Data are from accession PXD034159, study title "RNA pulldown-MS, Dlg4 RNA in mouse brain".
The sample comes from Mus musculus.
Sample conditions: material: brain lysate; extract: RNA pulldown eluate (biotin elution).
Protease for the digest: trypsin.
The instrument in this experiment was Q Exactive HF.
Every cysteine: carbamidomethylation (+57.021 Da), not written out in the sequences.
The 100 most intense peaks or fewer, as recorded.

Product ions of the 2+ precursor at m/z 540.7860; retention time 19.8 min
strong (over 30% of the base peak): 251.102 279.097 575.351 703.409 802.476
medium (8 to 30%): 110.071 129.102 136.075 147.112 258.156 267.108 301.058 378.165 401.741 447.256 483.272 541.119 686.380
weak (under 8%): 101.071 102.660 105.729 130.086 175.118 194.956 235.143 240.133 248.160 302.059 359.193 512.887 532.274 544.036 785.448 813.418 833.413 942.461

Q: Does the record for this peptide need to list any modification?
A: No, none.

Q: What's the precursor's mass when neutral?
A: 1079.557 Da = 2 × (m/z − 1.00728).

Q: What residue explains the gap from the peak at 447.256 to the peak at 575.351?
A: With a residue mass of 128.095, lysine (K) matches the gap of 128.095.

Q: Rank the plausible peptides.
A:
- DYVQKAQTK, 99%

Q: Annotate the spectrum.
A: 251.10 (a_2), 279.10 (b_2), 703.41 (y_6), 802.48 (y_7), 575.35 (y_5), 447.26 (y_4), 129.10 (y_1-H2O), 686.38 (y_6-NH3), 483.27 (y_8++), 401.74 (y_7++), 147.11 (y_1), 378.17 (b_3), 136.08 (immonium Y), 248.16 (y_2), 130.09 (y_1-NH3), 833.41 (b_7), 359.19 (y_3-NH3), 785.45 (y_7-NH3), 532.27 (prec-NH3++), 101.07 (immonium Q)

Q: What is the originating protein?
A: Myosin-10 (Myh10, Q61879), residues 406 to 414; the same sequence is also encoded elsewhere (other genes: 2).

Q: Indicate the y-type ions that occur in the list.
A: y1, y2, y4, y5, y6, y7 and y8.

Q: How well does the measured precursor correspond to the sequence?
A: m/z calculated: 540.7878. Resulting error: -3.4 ppm.